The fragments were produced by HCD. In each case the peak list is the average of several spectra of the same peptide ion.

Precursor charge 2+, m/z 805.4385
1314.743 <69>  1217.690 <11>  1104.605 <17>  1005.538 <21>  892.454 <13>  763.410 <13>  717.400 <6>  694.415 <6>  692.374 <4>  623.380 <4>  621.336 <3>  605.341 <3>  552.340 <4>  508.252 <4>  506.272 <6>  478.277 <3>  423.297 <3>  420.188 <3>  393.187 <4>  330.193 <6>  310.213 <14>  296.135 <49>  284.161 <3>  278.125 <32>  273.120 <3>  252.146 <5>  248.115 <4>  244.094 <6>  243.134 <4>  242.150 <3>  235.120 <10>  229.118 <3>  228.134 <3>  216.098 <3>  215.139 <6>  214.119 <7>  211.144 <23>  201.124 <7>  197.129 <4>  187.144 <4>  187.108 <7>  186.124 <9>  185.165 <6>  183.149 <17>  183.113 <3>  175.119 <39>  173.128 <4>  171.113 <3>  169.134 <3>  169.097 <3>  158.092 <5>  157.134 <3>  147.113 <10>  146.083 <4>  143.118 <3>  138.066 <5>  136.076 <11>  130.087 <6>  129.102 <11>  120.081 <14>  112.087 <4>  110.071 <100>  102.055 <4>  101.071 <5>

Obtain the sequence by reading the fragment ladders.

The neutral mass of the precursor (m/z 805.4385, 2+) is 1608.862 Da.

y fragments, read from the C-terminus, starting with one water and one proton (19.018):
y1 175.119: +156.101 = R
y? 508.252: +333.133 = a gap that could be F + W, or M(+15.99) + W
y? 621.336: +113.084 = L/I
y? 692.374: +71.038 = A
y? 763.410: +71.036 = A
y? 892.454: +129.044 = E
y? 1005.538: +113.084 = L/I
y? 1104.605: +99.067 = V
y? 1217.690: +113.085 = L/I
y? 1314.743: +97.053 = P
What remains between the final y ion and the whole peptide (MH+)? 295.13 = a gap of unknown composition

Beginning at a proton (1.007), read the b ions from the N-terminus:
b? 296.135: +295.128 = a gap of unknown composition
b? 393.187: +97.052 = P
b? 506.272: +113.085 = L/I
b? 605.341: +99.069 = V

So far the sequence reads [295.128 Da]PLVLEAAL[333.133 Da]R, with masses in place of the unread parts. L stands for leucine or isoleucine, which have the same mass.

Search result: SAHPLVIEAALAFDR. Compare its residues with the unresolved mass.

SAH weighs 295.128, for the gap of 295.128.
AFD weighs 333.132, for the gap of 333.133.
Calculated mass 1608.862 Da; observed 1608.862 Da.

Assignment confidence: near certain, 99%
Matched peaks: 175.119 = y1 +R | 508.252 = y4 +AFD | 621.336 = y5 +L | 692.374 = y6 +A | 763.410 = y7 +A | 892.454 = y8 +E | 1005.538 = y9 +I | 1104.605 = y10 +V | 1217.690 = y11 +L | 1314.743 = y12 +P | 296.135 = b3 +SAH | 393.187 = b4 +P | 506.272 = b5 +L | 605.341 = b6 +V | 158.092 = y1-NH3 | 273.120 = y2-NH3 | 420.188 = y3-NH3 | 717.400 = y13-H2O²⁺ | 278.125 = b3-H2O | 478.277 = a5 | 183.149 = int(PL-CO) | 211.144 = int(PL) | 215.139 = int(IE-CO) | 235.120 = int(HP) | 243.134 = int(IE) | 310.213 = int(PLV) | 423.297 = int(PLVI) | 552.340 = int(PLVIE) | 623.380 = int(PLVIEA) | 102.055 = Imm-E | 110.071 = Imm-H | 112.087 = Imm-R-NH3 | 120.081 = Imm-F